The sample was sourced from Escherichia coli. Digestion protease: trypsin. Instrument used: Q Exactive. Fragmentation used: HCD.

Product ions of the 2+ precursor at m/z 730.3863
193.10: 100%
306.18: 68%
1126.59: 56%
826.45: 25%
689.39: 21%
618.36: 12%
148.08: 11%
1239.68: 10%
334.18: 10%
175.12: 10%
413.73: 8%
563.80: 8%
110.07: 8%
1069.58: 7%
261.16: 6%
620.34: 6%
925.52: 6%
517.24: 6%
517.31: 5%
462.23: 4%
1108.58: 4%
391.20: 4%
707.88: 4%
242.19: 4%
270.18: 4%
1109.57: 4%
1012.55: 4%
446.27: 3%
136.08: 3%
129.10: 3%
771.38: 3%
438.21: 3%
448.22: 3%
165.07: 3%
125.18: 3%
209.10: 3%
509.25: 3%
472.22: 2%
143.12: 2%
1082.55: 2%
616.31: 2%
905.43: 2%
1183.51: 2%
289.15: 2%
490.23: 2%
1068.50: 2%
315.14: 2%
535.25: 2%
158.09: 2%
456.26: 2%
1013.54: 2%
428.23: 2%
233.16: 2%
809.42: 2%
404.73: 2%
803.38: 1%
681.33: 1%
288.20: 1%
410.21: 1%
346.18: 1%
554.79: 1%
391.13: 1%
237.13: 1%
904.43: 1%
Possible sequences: {"[Carbamidomethyl]-YLGGSVHATAGTLR": "80%"}
Observed mass: 1458.758 Da
Fragment annotation: 110.07 [imm H], 136.08 [imm Y], 158.09 [y1-NH3], 175.12 [y1], 193.10 [a1], 209.10 [HA internal], 237.13 [VH internal], 288.20 [y2], 306.18 [a2], 334.18 [b2], 391.20 [b3], 404.73 [y8-H2O^2], 413.73 [y8^2], 446.27 [y4], 448.22 [b4], 517.24 [b5-H2O], 517.31 [y5], 535.25 [b5], 554.79 [y12-H2O^2], 563.80 [y12^2], 616.31 [b6-H2O], 618.36 [y6], 620.34 [y13^2], 689.39 [y7], 771.38 [b7], 809.42 [y8-NH3], 826.45 [y8], 925.52 [y9], 1012.55 [y10], 1069.58 [y11], 1108.58 [y12-H2O], 1109.57 [y12-NH3], 1126.59 [y12], 1239.68 [y13]